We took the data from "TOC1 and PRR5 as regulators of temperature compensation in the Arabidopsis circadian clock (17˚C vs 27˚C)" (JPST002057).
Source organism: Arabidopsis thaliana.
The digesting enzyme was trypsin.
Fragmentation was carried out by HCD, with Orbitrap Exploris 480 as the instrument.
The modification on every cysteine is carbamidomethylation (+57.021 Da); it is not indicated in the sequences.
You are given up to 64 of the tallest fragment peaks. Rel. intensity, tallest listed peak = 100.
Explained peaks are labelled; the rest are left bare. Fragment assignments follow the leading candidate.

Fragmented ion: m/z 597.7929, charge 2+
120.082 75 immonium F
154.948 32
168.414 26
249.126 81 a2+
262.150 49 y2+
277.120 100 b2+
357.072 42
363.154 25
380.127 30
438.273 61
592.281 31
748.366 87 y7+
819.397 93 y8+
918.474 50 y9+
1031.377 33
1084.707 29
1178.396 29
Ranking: {"FEVAGVNTDSR": "fairly high, 90%"}
Mods: none
Formula: C50H79N15O19
Mass error: +3.0 ppm
Bond coverage: 4 of 10
Precursor neutral mass: 1193.571 Da
Order not fixed by the main ion series: F1-E2, G5-D9, S10-R11